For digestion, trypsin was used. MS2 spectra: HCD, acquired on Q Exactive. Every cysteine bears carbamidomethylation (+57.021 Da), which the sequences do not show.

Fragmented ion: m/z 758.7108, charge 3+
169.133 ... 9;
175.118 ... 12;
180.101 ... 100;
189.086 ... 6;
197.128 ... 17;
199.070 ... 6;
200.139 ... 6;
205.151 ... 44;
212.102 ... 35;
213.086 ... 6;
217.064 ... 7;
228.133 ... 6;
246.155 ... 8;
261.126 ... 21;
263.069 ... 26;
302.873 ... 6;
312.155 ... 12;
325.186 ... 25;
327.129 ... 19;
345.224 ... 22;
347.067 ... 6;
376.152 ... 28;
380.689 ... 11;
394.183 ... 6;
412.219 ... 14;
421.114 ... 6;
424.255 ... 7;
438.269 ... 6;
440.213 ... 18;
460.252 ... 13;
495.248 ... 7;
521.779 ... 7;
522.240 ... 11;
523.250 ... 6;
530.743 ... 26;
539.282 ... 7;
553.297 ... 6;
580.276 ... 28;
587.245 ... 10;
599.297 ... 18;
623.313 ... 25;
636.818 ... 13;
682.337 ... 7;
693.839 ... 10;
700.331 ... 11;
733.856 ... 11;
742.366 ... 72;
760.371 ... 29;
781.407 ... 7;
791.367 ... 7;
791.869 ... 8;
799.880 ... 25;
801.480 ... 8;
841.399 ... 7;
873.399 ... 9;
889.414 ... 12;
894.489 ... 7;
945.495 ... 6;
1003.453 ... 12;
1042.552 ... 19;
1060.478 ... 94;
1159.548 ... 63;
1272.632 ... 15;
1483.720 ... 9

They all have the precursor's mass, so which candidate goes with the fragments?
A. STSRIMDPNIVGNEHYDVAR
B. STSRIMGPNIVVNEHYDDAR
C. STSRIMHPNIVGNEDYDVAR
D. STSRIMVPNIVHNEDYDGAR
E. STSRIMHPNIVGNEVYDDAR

Select A (STSRIMDPNIVGNEHYDVAR). Totals of matched b and y ions: 21 for A, 4 for B, 7 for C, 4 for D and 4 for E.

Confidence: fairly confident, 90%
Fragment ions: 175.12 y1, 246.16 y2, 345.22 y3, 460.25 y4, 623.31 y5, 760.37 y6, 380.69 y6(2+), 889.41 y7, 1003.45 y8, 1060.48 y9, 530.74 y9(2+), 1159.55 y10, 580.28 y10(2+), 1272.63 y11, 636.82 y11(2+), 693.84 y12(2+), 1483.72 y13, 742.37 y13(2+), 799.88 y14(2+), 189.09 b2, 791.37 b7, 733.86 y13-NH3(2+), 599.30 b11-NH3(2+), 200.14 NI-CO internal, 212.10 PN internal, 213.09 DP internal, 228.13 NI internal, 325.19 PNI internal, 327.13 DPN internal, 424.26 PNIV internal, 440.21 DPNI internal